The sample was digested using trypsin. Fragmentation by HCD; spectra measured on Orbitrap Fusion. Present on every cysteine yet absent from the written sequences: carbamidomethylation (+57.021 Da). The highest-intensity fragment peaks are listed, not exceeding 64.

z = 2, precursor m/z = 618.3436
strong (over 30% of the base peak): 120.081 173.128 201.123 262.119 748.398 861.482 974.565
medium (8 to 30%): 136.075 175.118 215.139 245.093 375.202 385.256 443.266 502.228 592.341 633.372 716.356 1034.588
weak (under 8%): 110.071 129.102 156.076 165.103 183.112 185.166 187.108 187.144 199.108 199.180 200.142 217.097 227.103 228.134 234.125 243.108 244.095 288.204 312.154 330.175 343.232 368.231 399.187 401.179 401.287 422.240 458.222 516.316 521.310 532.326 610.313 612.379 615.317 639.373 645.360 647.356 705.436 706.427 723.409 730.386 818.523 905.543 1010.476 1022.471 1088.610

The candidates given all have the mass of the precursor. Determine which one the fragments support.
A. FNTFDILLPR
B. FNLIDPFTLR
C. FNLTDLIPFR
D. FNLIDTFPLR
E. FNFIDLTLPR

Candidate D. Matching b and y ions: 5 for A, 9 for B, 7 for C, 11 for D and 5 for E.

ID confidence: 99%
Ions assigned:
y1 175.118
y2 288.204
y3 385.256
y4 532.326
y5 633.372
y6 748.398
y7 861.482
y8 974.565
y9 1088.610
b2 262.119
b3 375.202
y3-NH3 368.231
y6-H2O 730.386
y7-H2O(2+) 422.240
b2-NH3 245.093
a2 234.125
internal NL 228.134
imm F 120.081